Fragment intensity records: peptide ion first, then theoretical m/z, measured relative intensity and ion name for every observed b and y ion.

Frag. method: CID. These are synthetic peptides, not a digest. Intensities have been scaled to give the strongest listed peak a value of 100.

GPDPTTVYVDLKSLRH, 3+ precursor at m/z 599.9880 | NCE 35
213.135 1 y3 2+
270.108 10 b3
377.240 9 y6 2+
484.288 1 y8 2+
512.294 4 y4
565.819 3 y9 2+
569.257 1 b6
615.354 4 y10 2+
665.878 6 y11 2+
668.325 1 b7
687.351 3 b13 2+
716.401 6 y12 2+
753.473 2 y6
764.928 100 y13 2+
822.441 40 y14 2+
831.388 2 b8
1045.484 3 b10

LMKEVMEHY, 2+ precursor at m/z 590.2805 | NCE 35
182.081 2 y1
245.132 6 b2
301.173 4 b5 2+
319.140 17 y2
339.649 1 y5 2+
373.227 4 b3
448.183 8 y3
468.218 100 y7 2+
499.744 56 b8 2+
502.269 21 b4
533.738 32 y8 2+
579.223 26 y4
601.338 9 b5
678.292 33 y5
732.378 8 b6
807.334 51 y6
861.421 13 b7
935.429 45 y7
998.480 5 b8
1066.470 3 y8

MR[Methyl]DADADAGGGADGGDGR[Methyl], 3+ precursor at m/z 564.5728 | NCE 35
246.156 5 y2
295.630 3 y6 2+
331.149 6 y7 2+
359.659 6 y8 2+
361.183 3 y3
388.170 9 y9 2+
395.163 1 b7 2+
417.191 15 b3
418.204 16 y4
430.682 8 b8 2+
452.199 6 y11 2+
459.193 9 b9 2+
475.226 10 y5
488.229 15 b4
509.713 3 y12 2+
516.214 31 b11 2+
545.231 2 y13 2+
551.733 100 b12 2+
590.253 69 y6
603.255 2 b5
609.246 10 b13 2+
637.757 22 b14 2+
661.290 12 y7
666.268 4 b15 2+
674.293 2 b6
695.777 1 y16 2+
718.311 8 y8
723.781 4 b16 2+
752.292 1 b17 2+
775.333 6 y9
789.320 5 b7
832.354 7 y10
860.357 11 b8
917.378 7 b9
974.400 4 b10
1031.421 3 b11

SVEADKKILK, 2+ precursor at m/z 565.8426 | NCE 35
187.108 24 b2
260.197 15 y2
315.239 6 y5 2+
316.150 24 b3
373.281 12 y3
387.187 12 b4
408.271 9 y7 2+
436.248 9 b8 2+
472.792 100 y8 2+
492.790 21 b9 2+
501.376 85 y4
502.214 52 b5
522.327 21 y9 2+
629.471 58 y5
630.309 21 b6
744.498 30 y6
758.404 18 b7
815.535 58 y7
871.488 48 b8
944.578 70 y8
984.572 97 b9

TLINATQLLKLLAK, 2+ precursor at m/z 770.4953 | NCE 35
218.150 1 y2
328.223 3 b3
331.234 9 y3
399.794 2 y7 2+
442.266 3 b4
444.318 20 y4
513.303 7 b5
514.347 3 y9 2+
548.840 3 b10 2+
549.866 4 y10 2+
572.413 20 y5
605.382 3 b11 2+
606.887 43 y11 2+
614.351 2 b6
663.429 100 y12 2+
685.497 16 y6
697.443 2 b13 2+
719.971 12 y13 2+
742.409 18 b7
798.581 17 y7
855.493 9 b8
926.640 20 y8
968.578 15 b9
1027.687 51 y9
1096.672 6 b10
1098.724 28 y10
1209.757 17 b11
1212.767 41 y11
1322.841 19 b12
1325.851 14 y12
1393.878 10 b13

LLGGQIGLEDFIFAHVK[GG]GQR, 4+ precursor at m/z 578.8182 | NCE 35
227.175 6 b2
360.199 1 y3
390.556 2 y9 3+
419.736 3 y6 2+
439.579 3 y10 3+
455.254 7 y7 2+
469.277 4 b5
477.921 3 y11 3+
520.935 4 y12 3+
528.789 19 y8 2+
558.630 4 y13 3+
585.331 4 y9 2+
602.337 2 y4
615.332 4 y15 3+
639.382 6 b7
658.865 11 y10 2+
677.025 1 y17 3+
696.032 100 y18 3+
701.405 1 y5
716.378 15 y11 2+
733.727 7 y19 3+
752.466 4 b8
780.900 23 y12 2+
837.442 6 y13 2+
838.464 2 y6
865.952 12 y14 2+
881.509 2 b9
922.494 5 y15 2+
996.536 5 b10
1143.604 2 b11

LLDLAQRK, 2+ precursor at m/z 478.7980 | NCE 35
147.113 2 y1
227.175 20 b2
251.658 2 y4 2+
303.214 7 y2
308.200 17 y5 2+
342.202 47 b3
365.714 66 y6 2+
405.745 1 b7 2+
422.256 42 y7 2+
431.272 23 y3
455.286 4 b4
502.310 53 y4
526.324 3 b5
615.394 48 y5
654.382 1 b6
730.421 100 y6
810.483 11 b7
843.505 4 y7

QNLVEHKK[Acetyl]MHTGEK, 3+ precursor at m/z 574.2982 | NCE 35
217.616 4 y4 2+
243.109 9 b2
276.155 15 y2
286.145 15 y5 2+
333.177 14 y3
356.193 9 b3
361.185 3 b6 2+
425.233 7 b7 2+
434.225 17 y4
436.718 31 y7 2+
455.261 4 b4
500.766 100 y8 2+
510.285 37 b8 2+
569.295 30 y9 2+
571.283 2 y5
584.304 7 b5
633.817 82 y10 2+
644.335 24 b10 2+
683.351 90 y11 2+
694.859 10 b11 2+
702.324 29 y6
721.363 4 b6
723.370 9 b12 2+
739.893 78 y12 2+
787.891 48 b13 2+
796.914 38 y13 2+
849.458 7 b7
872.429 45 y7
1000.524 14 y8
1019.563 11 b8
1137.583 1 y9

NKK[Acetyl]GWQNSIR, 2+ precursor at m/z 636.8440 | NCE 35
243.145 10 b2
288.203 3 y2
309.172 2 y5 2+
375.235 6 y3
413.251 28 b3
430.722 1 y7 2+
470.272 5 b4
489.278 13 y4
493.246 3 b8 2+
515.775 6 y8 2+
579.823 28 y9 2+
617.337 16 y5
656.352 5 b5
784.410 4 b6
803.416 13 y6
860.437 100 y7
898.453 3 b7
985.485 2 b8
1030.543 65 y8
1098.569 5 b9

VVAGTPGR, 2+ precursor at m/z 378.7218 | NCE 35
199.144 43 b2
270.181 9 b3
327.203 2 b4
329.193 8 y3
428.250 4 b5
430.241 3 y4
487.262 11 y5
558.299 100 y6
657.368 1 y7

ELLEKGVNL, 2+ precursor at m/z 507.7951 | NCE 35
243.134 41 b2
246.145 100 y2
345.213 3 y3
356.218 9 b3
385.226 9 b7 2+
386.732 46 y7 2+
402.235 17 y4
442.248 41 b8 2+
443.274 20 y8 2+
485.261 27 b4
530.330 57 y5
613.356 4 b5
659.372 73 y6
769.445 29 b7
772.456 63 y7
883.488 13 b8
885.540 3 y8

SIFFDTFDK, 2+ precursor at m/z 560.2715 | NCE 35
201.123 15 b2
348.192 7 b3
409.208 1 y3
460.213 27 y7 2+
495.260 3 b4
510.256 3 y4
516.755 1 y8 2+
610.287 1 b5
625.283 10 y5
772.351 25 y6
919.420 100 y7
973.430 1 b8

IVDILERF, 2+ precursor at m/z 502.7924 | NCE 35
166.086 5 y1
213.160 27 b2
322.187 7 y2
328.187 15 b3
420.253 20 b7 2+
441.271 19 b4
451.230 26 y3
554.355 13 b5
564.314 38 y4
677.398 11 y5
683.397 4 b6
792.425 100 y6
839.499 15 b7
891.493 3 y7